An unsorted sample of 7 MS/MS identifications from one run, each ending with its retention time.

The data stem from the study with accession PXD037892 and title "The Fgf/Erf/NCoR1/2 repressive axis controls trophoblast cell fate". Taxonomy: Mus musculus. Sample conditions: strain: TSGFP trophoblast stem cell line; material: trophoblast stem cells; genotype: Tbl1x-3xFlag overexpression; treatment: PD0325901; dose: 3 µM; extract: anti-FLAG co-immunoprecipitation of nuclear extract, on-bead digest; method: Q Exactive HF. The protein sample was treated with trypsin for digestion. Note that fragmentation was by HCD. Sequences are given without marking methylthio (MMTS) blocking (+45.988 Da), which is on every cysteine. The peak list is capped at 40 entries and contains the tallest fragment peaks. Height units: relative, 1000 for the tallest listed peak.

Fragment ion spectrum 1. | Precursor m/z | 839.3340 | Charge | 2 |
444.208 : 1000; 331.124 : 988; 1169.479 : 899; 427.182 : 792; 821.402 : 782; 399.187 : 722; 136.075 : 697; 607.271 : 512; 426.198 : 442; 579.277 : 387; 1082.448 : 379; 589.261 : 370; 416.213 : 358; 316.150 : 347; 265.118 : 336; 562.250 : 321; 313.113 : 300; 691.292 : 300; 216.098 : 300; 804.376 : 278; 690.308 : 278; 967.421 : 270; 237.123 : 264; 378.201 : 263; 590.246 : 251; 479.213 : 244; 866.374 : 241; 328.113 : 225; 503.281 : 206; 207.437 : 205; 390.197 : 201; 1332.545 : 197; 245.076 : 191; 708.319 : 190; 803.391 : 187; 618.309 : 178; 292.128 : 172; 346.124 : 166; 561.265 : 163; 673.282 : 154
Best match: EDTYSDTCVDLGGEK
Assignment confidence: 99%
Explained peaks:
390.197 → y4
503.281 → y5 +L
618.309 → y6 +D
866.374 → y8 +CV
967.421 → y9 +T
1082.448 → y10 +D
1169.479 → y11 +S
1332.545 → y12 +Y
245.076 → b2 +ED
346.124 → b3 +T
316.150 → y3-NH3
328.113 → b3-H2O
136.075 → Y immonium
tR = 115.8 min

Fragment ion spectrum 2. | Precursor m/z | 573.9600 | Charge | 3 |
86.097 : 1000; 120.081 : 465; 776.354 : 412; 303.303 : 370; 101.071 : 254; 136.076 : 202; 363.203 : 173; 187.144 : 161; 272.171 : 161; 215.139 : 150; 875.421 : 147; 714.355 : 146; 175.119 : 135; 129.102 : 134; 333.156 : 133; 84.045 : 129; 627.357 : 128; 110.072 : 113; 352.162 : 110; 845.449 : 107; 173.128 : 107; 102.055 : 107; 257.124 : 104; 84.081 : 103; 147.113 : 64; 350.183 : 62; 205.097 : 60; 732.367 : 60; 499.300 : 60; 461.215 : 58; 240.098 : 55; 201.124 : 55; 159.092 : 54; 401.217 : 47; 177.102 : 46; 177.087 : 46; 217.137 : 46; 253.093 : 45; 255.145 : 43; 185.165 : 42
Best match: DHVPPVSLVCQNIPR
Assignment confidence: 99%
Explained peaks:
175.119 → y1 +R
272.171 → y2 +P
499.300 → y4 +NI
627.357 → y5 +Q
776.354 → y6 +C
875.421 → y7 +V
253.093 → b2 +DH
352.162 → b3 +V
732.367 → b7
845.449 → b8 +L
255.145 → y2-NH3
714.355 → b7-H2O
173.128 → internal-SL-CO
201.124 → internal-SL
84.045 → Q-NH3 immonium
86.097 → L/I immonium
101.071 → Q immonium
110.072 → H immonium
tR = 134.2 min

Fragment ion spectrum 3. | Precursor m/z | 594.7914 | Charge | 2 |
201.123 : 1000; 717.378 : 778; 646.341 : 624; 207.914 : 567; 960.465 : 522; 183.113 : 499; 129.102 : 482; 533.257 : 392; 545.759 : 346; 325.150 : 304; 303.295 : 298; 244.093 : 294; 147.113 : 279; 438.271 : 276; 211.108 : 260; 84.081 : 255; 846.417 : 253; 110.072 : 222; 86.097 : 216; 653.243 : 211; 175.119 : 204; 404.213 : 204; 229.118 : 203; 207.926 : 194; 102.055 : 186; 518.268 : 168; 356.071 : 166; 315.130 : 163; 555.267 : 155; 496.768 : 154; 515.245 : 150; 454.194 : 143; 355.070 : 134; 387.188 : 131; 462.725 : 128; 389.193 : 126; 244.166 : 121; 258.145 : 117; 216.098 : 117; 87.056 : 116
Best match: EVNEALEQEK
Assignment confidence: 99%
Explained peaks:
147.113 → y1 +K
404.213 → y3 +QE
533.257 → y4 +E
646.341 → y5 +L
717.378 → y6 +A
846.417 → y7 +E
960.465 → y8 +N
229.118 → b2 +EV
129.102 → y1-H2O
258.145 → y2-H2O
387.188 → y3-NH3
515.245 → y4-H2O
211.108 → b2-H2O
325.150 → b3-H2O
454.194 → b4-H2O
102.055 → a1
201.123 → a2
216.098 → internal-NE-CO
244.093 → internal-NE
315.130 → internal-NEA
84.081 → K-NH3 immonium
86.097 → L/I immonium
87.056 → N immonium
tR = 45.2 min

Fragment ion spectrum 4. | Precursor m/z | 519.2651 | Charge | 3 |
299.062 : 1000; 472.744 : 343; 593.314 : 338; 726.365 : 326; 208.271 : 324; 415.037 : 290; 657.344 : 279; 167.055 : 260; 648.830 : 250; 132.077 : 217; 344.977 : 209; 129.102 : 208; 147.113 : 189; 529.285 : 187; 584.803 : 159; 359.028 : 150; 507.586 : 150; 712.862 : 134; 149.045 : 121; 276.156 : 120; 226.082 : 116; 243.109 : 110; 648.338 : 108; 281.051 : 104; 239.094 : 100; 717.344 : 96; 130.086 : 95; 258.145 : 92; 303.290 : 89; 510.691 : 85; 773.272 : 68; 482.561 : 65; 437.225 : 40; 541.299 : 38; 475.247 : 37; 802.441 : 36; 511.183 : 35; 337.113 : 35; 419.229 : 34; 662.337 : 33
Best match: NQQQIARPSQEEK
Assignment confidence: 99%
Explained peaks:
147.113 → y1 +K
276.156 → y2 +E
717.344 → y6
437.225 → y7^2 +R
472.744 → y8^2 +A
529.285 → y9^2 +I
593.314 → y10^2 +Q
657.344 → y11^2 +Q
243.109 → b2 +NQ
129.102 → y1-H2O
130.086 → y1-NH3
258.145 → y2-H2O
584.803 → y10-NH3^2
648.338 → y11-H2O^2
648.830 → y11-NH3^2
712.862 → y12-NH3^2
226.082 → b2-NH3
tR = 24.6 min

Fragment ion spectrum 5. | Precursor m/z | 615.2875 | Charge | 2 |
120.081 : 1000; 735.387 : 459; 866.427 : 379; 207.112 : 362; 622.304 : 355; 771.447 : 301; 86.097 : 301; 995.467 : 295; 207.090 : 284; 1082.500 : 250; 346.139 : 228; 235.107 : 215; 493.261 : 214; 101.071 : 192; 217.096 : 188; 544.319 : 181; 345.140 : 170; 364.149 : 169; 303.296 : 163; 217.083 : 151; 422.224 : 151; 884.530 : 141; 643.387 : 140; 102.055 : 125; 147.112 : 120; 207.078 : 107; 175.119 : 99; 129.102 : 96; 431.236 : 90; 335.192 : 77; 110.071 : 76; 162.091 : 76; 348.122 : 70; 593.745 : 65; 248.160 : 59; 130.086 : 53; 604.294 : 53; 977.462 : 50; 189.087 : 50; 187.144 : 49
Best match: FSEMLEASSTK
Assignment confidence: 99%
Explained peaks:
147.112 → y1 +K
248.160 → y2 +T
335.192 → y3 +S
422.224 → y4 +S
493.261 → y5 +A
622.304 → y6 +E
735.387 → y7 +L
866.427 → y8 +M
995.467 → y9 +E
1082.500 → y10 +S
235.107 → b2 +FS
364.149 → b3 +E
129.102 → y1-H2O
130.086 → y1-NH3
604.294 → y6-H2O
977.462 → y9-H2O
217.096 → b2-H2O
346.139 → b3-H2O
207.112 → a2
189.087 → internal-ST
217.083 → internal-SE
348.122 → internal-SEM
86.097 → L/I immonium
102.055 → E immonium
120.081 → F immonium
tR = 74.0 min

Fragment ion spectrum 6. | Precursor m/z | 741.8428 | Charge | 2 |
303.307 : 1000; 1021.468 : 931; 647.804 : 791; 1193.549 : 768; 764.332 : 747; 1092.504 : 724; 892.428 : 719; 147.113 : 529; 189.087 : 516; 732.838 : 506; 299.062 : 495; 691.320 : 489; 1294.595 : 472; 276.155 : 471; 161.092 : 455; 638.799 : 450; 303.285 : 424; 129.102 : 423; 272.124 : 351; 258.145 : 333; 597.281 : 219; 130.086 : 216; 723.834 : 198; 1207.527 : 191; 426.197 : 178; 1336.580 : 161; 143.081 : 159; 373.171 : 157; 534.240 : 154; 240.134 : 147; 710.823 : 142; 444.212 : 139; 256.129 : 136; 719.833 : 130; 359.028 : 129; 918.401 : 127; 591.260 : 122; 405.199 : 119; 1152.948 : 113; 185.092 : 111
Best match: TSTTAEKTEEEEK
Assignment confidence: 99%
Explained peaks:
147.113 → y1 +K
276.155 → y2 +E
405.199 → y3 +E
534.240 → y4 +E
764.332 → y6 +TE
892.428 → y7 +K
1021.468 → y8 +E
1092.504 → y9 +A
1193.549 → y10 +T
597.281 → y10^2
1294.595 → y11 +T
647.804 → y11^2
691.320 → y12^2 +S
189.087 → b2 +TS
591.260 → b6
1207.527 → b11
1336.580 → b12 +E
129.102 → y1-H2O
130.086 → y1-NH3
258.145 → y2-H2O
638.799 → y11-H2O^2
272.124 → b3-H2O
373.171 → b4-H2O
444.212 → b5-H2O
161.092 → a2
732.838 → parent-H2O^2
tR = 14.5 min

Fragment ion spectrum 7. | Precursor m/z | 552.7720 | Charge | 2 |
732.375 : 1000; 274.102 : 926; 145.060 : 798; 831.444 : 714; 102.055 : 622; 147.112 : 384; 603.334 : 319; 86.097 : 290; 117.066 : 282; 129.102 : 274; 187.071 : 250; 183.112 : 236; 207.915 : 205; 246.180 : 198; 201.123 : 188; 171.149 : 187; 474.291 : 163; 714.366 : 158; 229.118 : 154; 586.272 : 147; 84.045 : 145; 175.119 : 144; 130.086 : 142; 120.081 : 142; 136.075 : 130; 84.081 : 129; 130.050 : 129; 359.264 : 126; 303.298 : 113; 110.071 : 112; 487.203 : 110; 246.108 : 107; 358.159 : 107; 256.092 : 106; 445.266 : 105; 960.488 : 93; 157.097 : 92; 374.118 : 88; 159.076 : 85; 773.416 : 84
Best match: SGEVEEDLVK
Assignment confidence: 99%
Explained peaks:
147.112 → y1 +K
246.180 → y2 +V
359.264 → y3 +L
474.291 → y4 +D
603.334 → y5 +E
732.375 → y6 +E
831.444 → y7 +V
960.488 → y8 +E
145.060 → b2 +SG
274.102 → b3 +E
129.102 → y1-H2O
130.086 → y1-NH3
714.366 → y6-H2O
256.092 → b3-H2O
117.066 → a2
246.108 → a3
159.076 → internal-GE-CO
187.071 → internal-GE
201.123 → internal-EV-CO
229.118 → internal-EV
358.159 → internal-EVE
374.118 → internal-EED
487.203 → internal-EVEE
84.045 → E-H2O immonium
84.081 → K-NH3 immonium
86.097 → L/I immonium
102.055 → E immonium
tR = 65.7 min